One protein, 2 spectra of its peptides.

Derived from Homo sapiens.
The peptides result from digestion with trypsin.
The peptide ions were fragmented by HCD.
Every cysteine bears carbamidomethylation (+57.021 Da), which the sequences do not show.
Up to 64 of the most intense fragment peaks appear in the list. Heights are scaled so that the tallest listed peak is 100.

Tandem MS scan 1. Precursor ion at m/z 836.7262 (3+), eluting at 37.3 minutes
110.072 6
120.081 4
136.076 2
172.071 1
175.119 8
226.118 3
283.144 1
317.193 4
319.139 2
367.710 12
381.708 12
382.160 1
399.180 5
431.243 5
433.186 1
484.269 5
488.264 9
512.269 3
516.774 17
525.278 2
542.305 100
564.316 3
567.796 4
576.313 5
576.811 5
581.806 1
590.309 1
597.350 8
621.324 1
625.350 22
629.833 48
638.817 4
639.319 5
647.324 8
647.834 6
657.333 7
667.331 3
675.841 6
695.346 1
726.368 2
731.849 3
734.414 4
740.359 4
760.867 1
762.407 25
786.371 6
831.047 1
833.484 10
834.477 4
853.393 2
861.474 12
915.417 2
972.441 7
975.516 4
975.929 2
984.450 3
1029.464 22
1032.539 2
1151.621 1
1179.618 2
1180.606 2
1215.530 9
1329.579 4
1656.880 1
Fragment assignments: 175.119: y1; 317.193: y3; 542.305: y5; 657.333: y6; 786.371: y7; 915.417: y8; 972.441: y9; 1029.464: y10; 1215.530: y12; 1329.579: y13; 399.180: b3; 512.269: b4; 625.350: b5; 762.407: b6; 381.708: b6++; 861.474: b7; 431.243: b7++; 975.516: b8; 488.264: b8++; 1032.539: b9; 516.774: b9++; 1179.618: b10; 590.309: b10++; 647.324: b11++; 675.841: b12++; 740.359: b13++; 525.278: y5-NH3; 639.319: y6-H2O; 382.160: b3-NH3; 638.817: b11-NH3++; 667.331: b12-NH3++; 731.849: b13-NH3++; 853.393: b16-NH3++; 484.269: a4; 597.350: a5; 734.414: a6; 833.484: a7; 1151.621: a10; 831.047: precursor-NH3+++; 172.071: internal-NG; 226.118: internal-PQ; 319.139: internal-NGF; 433.186: internal-NGFN; 110.072: imm. H; 120.081: imm. F
Sequence: (pyro)-QMRILHVNGFNGEGGEEDPQAAR
Est. probability: 99%

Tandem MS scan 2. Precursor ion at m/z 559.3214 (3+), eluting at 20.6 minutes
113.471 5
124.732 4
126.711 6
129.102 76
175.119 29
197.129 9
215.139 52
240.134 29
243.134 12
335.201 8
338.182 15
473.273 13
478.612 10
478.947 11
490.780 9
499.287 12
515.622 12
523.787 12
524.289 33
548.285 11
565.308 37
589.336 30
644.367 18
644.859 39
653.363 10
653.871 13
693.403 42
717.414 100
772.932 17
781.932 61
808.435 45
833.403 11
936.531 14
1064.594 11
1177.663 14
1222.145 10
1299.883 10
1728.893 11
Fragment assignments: 175.119: y1; 338.182: y2; 565.308: y4; 693.403: y5; 808.435: y6; 936.531: y7; 1064.594: y8; 1177.663: y9; 589.336: y9++; 653.363: y10++; 717.414: y11++; 478.612: y11+++; 781.932: y12++; 243.134: b2; 499.287: b4; 548.285: y4-NH3; 523.787: y8-H2O++; 524.289: y8-NH3++; 644.367: y10-H2O++; 644.859: y10-NH3++; 772.932: y12-H2O++; 215.139: a2; 478.947: y11+++ isotope; 653.871: y10++ isotope
Sequence: IEKQLQKDKQVYR
Est. probability: 99%

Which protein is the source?
Guanine nucleotide-binding protein G(s) subunit alpha isoforms short (GNAS, P63092).

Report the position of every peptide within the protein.
IEKQLQKDKQVYR (26-38), QMRILHVNGFNGEGGEEDPQAAR (59-81).

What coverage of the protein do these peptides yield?
covered=36; length=394 residues; coverage=9%